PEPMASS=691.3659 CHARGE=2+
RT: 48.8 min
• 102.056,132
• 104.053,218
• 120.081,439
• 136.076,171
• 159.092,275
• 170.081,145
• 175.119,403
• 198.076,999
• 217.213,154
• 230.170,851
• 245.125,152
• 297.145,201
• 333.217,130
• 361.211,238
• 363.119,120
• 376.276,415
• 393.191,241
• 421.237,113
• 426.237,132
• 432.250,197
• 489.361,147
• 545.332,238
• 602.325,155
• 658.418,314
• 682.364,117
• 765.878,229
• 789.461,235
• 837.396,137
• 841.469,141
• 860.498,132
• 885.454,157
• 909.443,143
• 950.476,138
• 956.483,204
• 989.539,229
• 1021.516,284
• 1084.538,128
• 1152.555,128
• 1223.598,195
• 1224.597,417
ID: [TMT6plex]-MALLMAEMSR
Certainty: 0.99
Other contenders: none in contention
Modified residues: a TMT 6/10/11-plex tag on the N-terminus; Calculated mass: 1380.7130 Da; Explained intensity: 48%; Cleavages seen: 8 of 9; Protein: Vinculin (Vcl, P85972); Residues: 926-935; Protein's organism: Rattus norvegicus; Order not fixed by the main ion series: M8-S9
Ion assignments:
• 102.056,132 "imm E"
• 104.053,218 "imm M"
• 120.081,439 "unknown"
• 136.076,171 "unknown"
• 159.092,275 "unknown"
• 170.081,145 "unknown"
• 175.119,403 "y1"
• 198.076,999 "unknown"
• 217.213,154 "unknown"
• 230.170,851 "whole tag"
• 245.125,152 "y2-NH3"
• 297.145,201 "y5++"
• 333.217,130 "a1"
• 361.211,238 "b1"
• 363.119,120 "unknown"
• 376.276,415 "unknown"
• 393.191,241 "y3"
• 421.237,113 "unknown"
• 426.237,132 "unknown"
• 432.250,197 "b2"
• 489.361,147 "unknown"
• 545.332,238 "b3"
• 602.325,155 "unknown"
• 658.418,314 "b4"
• 682.364,117 "precursor-H2O++"
• 765.878,229 "unknown"
• 789.461,235 "b5"
• 837.396,137 "y7"
• 841.469,141 "unknown"
• 860.498,132 "b6"
• 885.454,157 "unknown"
• 909.443,143 "unknown"
• 950.476,138 "y8"
• 956.483,204 "unknown"
• 989.539,229 "b7"
• 1021.516,284 "y9"
• 1084.538,128 "unknown"
• 1152.555,128 "unknown"
• 1223.598,195 "unknown"
• 1224.597,417 "unknown"

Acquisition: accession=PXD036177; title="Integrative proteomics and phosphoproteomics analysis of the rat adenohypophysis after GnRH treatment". Species sampled: Rattus norvegicus. Sample details: material: adenohypophysis; multiplexed conditions: negative control and GnRH (gonadorelin) treated. For digestion, trypsin was used. The mass spectrometer used was Q Exactive HF, with HCD as the fragmentation method.